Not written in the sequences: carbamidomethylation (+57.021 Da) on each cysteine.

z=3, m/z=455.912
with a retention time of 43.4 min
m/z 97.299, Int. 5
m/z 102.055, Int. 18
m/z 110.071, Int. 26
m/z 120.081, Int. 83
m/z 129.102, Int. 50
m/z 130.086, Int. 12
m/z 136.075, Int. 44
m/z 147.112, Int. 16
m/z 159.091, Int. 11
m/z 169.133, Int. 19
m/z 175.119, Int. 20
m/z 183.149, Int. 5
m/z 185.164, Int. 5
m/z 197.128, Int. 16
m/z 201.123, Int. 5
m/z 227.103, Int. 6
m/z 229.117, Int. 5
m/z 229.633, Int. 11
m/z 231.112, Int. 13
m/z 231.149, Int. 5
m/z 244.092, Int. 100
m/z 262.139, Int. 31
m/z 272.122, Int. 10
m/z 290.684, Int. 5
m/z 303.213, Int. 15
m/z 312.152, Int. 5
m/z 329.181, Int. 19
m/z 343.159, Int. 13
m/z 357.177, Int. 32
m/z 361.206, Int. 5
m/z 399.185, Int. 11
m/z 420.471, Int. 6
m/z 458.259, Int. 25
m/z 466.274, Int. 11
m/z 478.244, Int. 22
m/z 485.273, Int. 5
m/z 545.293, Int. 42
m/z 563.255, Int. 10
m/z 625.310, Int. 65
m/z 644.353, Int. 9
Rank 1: KWYFPVSPVDK, probability 99%
Modifications: none; Formula: C68H96N14O16; Calculated monoisotopic mass: 1364.7129 Da; Explained intensity: 60%; Cleavages seen: 8 of 10; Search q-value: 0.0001; Protein: Lengsin (TGGT1_273490, S7WJT1); Organism: Toxoplasma gondii; Order taken from the database: K1-Y3
Fragment ions: 147.112: y1, 262.139: y2, 361.206: y3, 458.259: y4, 229.633: y4(2+), 545.293: y5, 644.353: y6, 478.244: b3, 625.310: b4, 129.102: y1-H2O, 130.086: y1-NH3, 231.112: b3-NH3(2+), 169.133: PV-CO internal, 197.128: PV internal, 312.152: PVD internal, 399.185: SPVD internal, 120.081: imm(F), 136.075: imm(Y), 159.091: imm(W)

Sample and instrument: In terms of species, the sample is from Toxoplasma gondii GT1. Toxoplasma gondii tachyzoites with the rhoptry kinase RON13 knocked down were compared with parental parasites. RON4 was immunoprecipitated and analysed by mass spectrometry to study the RON complex. The study aims to show how RON13 affects phosphorylation and invasion. The peptides result from digestion with trypsin. Instrument for these spectra: Q Exactive Plus.